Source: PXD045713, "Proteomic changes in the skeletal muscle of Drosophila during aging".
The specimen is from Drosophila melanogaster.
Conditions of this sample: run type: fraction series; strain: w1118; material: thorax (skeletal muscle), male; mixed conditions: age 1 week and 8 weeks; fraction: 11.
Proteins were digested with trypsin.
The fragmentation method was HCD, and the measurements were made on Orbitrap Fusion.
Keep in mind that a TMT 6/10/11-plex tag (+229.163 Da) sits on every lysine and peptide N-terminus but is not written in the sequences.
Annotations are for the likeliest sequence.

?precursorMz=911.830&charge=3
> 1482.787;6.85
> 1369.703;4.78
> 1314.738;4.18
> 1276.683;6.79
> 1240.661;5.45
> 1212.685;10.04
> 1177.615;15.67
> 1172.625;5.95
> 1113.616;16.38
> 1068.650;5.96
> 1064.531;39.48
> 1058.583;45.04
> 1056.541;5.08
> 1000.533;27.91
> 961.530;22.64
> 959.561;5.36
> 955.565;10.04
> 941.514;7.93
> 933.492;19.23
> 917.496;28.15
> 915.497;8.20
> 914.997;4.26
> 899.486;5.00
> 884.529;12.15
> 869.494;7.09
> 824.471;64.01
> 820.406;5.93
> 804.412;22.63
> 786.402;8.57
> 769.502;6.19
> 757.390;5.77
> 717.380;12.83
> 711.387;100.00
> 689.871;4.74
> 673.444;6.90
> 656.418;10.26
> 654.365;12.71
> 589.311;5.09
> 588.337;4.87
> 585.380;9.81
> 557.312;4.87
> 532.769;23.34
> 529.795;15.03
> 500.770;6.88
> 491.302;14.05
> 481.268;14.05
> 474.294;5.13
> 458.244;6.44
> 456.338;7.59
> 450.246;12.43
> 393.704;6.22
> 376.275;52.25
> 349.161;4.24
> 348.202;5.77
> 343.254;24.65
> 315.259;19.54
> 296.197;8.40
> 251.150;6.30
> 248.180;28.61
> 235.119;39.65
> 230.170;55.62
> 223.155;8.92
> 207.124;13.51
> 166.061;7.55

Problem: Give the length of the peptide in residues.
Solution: Number of residues: 20.

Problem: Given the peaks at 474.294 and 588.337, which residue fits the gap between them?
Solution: Observed 114.043, residue mass 114.043, matched to asparagine (N).

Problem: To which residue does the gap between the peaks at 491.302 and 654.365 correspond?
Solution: The gap amounts to 163.063; the matching residue is tyrosine (Y) at residue mass 163.063.

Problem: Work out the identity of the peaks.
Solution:
y(1) +K 376.275
y(2) +D 491.302
y(3) +Y 654.365
y(4) +G 711.387
y(5) +I 824.471
y(6) +H 961.530
y(6)^2+ 481.268
y(7) +P 1058.583
y(7)^2+ 529.795
y(8) +N 1172.625
b(1) +I 343.254
b(2) +M 474.294
b(3) +N 588.337
b(4) +E 717.380
b(5) +S 804.412
b(6) +L 917.496
b(7) +M[Oxidation] 1064.531
b(8) +L 1177.615
b(9) +V 1276.683
y(16)-NH3^2+ 1000.533
b(5)-H2O 786.402
b(6)-H2O 899.486
b(8)-CH4SO 1113.616
b(9)-CH4SO 1212.685
a(1) 315.259
internal-PH-CO 207.124
internal-HI-CO 223.155
internal-PH 235.119
internal-HI 251.150
internal-PHI 348.202
internal-NPH 349.161
whole tag 230.170

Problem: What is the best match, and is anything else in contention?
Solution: IMNESLM[Oxidation]LVTALNPHIGYDK
Confidence: secure, 99%
Alternatives: n/a